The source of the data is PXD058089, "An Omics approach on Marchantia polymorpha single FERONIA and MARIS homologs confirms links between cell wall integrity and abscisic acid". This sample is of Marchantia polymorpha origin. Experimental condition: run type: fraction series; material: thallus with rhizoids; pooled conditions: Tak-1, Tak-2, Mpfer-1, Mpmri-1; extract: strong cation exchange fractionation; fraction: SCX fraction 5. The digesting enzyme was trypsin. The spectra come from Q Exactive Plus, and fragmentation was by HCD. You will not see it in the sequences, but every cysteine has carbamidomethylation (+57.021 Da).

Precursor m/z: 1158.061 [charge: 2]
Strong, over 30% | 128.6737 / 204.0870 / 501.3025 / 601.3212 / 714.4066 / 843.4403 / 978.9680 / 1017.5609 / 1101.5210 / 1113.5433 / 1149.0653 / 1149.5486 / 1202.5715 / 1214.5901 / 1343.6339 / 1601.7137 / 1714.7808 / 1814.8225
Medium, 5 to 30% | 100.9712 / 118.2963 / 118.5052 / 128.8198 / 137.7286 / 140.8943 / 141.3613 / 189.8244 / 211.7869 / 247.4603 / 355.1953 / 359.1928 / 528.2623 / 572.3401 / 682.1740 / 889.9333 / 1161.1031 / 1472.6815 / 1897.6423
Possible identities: {"TKEEIIEEETPEGEEAPEKK": "90%"}
Monoisotopic mass: 2314.1064 Da
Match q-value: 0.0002
Neutral mass: 2314.107 Da
Residues whose order the peaks leave open: T1-E3, E4-I5, P11-E15, P17-K20
Fragment matches:
355.1953 → int(PEK)
359.1928 → b3
501.3025 → y4
572.3401 → y5
601.3212 → b5
714.4066 → b6
843.4403 → b7
978.9680 → y17 2+
1101.5210 → b9
1113.5433 → y10
1149.0653 → precursor-H2O 2+
1149.5486 → precursor-NH3 2+
1202.5715 → b10
1214.5901 → y11
1343.6339 → y12
1472.6815 → y13
1601.7137 → y14
1714.7808 → y15
1814.8225 → b16